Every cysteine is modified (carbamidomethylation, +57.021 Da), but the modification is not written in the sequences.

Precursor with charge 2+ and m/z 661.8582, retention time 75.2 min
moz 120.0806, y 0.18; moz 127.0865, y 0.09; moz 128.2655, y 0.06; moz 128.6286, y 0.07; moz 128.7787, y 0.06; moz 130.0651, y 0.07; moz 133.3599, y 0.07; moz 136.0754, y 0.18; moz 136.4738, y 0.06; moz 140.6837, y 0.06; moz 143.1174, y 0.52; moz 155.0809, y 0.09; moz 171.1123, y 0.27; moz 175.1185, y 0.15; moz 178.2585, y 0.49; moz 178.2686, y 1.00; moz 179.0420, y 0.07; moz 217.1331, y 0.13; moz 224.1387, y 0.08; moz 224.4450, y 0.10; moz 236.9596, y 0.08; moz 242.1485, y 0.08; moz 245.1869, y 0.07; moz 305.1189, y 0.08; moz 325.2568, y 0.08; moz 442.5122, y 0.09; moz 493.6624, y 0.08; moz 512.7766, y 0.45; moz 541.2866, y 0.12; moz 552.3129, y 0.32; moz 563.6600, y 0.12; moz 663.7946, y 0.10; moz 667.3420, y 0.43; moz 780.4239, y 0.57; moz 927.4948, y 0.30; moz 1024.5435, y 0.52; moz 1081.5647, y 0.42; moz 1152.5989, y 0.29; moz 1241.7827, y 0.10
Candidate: GLAGPFLDYLTR
Chance of being right: 0.99
Share of listed intensity explained: 63%
Bonds covered: 8 of 11
From protein: RAS protein activator like 1 (RASAL1, A0A096NEB0)
Residues: 317-328
Order taken from the database: G1-L2, Y9-T11
Identified fragments: y1 175.1185, y4 552.3129, y5 667.3420, y6 780.4239, y7 927.4948, y8 1024.5435, y8++ 512.7766, y9 1081.5647, y9++ 541.2866, y10 1152.5989, b2 171.1123, b3 242.1485, b3-H2O 224.1387, a2 143.1174, internal GP-CO 127.0865, internal GP 155.0809, immonium F 120.0806, immonium Y 136.0754

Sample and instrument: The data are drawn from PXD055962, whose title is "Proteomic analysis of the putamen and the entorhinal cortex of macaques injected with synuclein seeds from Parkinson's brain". Putamen and entorhinal cortex patches lysed in RIPA; 5 µg protein short SDS-PAGE, in-gel trypsin digestion, peptide extraction; label-free LC-MS/MS on Orbitrap Fusion Lumos. Sample conditions: organism: Papio (baboon). Enzymatic digestion was performed using trypsin. Fragment spectra were generated by HCD and measured on Orbitrap Fusion Lumos.